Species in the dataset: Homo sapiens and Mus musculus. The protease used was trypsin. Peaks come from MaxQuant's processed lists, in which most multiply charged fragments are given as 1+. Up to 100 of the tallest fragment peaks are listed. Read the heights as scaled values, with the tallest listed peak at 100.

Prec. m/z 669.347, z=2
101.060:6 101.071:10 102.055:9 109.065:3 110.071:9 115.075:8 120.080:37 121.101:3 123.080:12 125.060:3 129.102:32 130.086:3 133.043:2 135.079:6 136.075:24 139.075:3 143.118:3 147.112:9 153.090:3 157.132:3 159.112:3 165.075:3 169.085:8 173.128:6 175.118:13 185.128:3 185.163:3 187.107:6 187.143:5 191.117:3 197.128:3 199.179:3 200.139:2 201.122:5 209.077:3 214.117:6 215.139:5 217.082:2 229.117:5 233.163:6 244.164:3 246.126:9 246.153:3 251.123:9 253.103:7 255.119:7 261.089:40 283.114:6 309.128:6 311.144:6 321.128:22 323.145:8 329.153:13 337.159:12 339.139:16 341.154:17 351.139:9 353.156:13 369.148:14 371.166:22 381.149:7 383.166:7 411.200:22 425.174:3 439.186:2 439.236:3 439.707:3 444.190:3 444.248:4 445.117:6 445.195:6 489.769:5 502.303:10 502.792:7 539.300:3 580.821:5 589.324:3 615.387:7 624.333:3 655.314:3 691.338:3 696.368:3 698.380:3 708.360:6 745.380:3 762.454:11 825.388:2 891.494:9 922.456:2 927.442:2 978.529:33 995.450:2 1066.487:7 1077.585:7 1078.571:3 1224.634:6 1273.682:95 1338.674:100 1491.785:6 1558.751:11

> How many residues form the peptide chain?
11 residues long.

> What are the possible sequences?
1. [Acetyl]-AM[Oxidation]VSEFLKQAR - 0.99

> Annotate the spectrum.
y1 (175.118), y2 (246.153), y4 (502.303), y5 (615.387), y6 (762.454), y7 (891.494), y8 (978.529), y8²⁺ (489.769), y9 (1077.585), y9²⁺ (539.300), y10 (1224.634), b2 (261.089), imm(Q) (101.071), imm(E) (102.055), imm(F) (120.080)

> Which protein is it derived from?
Annexin A1 (Anxa1, P10107, Mus musculus), residues 2 to 12.